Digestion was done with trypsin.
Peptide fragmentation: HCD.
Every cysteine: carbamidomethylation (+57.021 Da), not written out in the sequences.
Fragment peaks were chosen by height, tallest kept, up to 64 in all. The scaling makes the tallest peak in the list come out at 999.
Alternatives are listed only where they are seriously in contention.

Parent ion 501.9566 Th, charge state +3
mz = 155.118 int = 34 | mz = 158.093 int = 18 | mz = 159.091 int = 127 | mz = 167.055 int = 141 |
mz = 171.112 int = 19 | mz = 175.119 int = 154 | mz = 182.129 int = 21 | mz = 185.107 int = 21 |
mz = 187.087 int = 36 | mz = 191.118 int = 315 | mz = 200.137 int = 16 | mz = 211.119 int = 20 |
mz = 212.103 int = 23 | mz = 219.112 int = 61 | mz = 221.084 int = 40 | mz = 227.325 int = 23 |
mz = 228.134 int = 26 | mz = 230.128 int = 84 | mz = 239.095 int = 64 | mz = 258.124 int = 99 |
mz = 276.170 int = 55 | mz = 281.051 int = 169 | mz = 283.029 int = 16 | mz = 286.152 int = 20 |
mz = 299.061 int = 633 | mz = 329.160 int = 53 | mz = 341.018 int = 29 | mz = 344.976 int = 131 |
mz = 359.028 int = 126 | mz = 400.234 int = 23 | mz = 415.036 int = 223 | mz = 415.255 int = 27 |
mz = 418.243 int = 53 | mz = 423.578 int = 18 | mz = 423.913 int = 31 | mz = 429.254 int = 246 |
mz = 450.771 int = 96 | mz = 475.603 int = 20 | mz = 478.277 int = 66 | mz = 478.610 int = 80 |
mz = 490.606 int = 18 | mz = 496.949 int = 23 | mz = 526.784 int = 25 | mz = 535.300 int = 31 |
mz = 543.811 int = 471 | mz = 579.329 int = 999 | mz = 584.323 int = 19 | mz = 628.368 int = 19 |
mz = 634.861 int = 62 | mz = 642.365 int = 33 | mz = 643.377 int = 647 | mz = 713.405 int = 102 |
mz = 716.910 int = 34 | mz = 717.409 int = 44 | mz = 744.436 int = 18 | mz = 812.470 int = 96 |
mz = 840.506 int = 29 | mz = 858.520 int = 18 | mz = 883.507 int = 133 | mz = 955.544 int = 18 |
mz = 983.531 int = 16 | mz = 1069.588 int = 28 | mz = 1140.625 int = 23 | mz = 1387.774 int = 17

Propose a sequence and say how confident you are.
AFKAWAVARLSQR - near certain

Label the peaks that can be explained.
579.329 = y10++, 643.377 = y11++, 543.811 = y9++, 191.118 = a2+, 429.254 = y11+++, 175.119 = y1+, 883.507 = y8-NH3+, 159.091 = imm W, 713.405 = y6-NH3+, 258.124 = int. AW, 812.470 = y7-NH3+, 450.771 = y8++, 230.128 = int. AW-CO, 478.610 = y12+++ isotope, 478.277 = y12+++, 634.861 = y11-NH3++, 219.112 = b2+, 276.170 = int. FK, 418.243 = b4+, 329.160 = int. AWA, 717.409 = y12++ isotope, 716.910 = y12++, 642.365 = y5-NH3+, 535.300 = y9-NH3++, 1069.588 = y9-NH3+, 415.255 = y7++, 1140.625 = y10-NH3+, 400.234 = b4-H2O+, 286.152 = y2-NH3+, 171.112 = int. AV, 158.093 = y1-NH3+, 200.137 = int. KA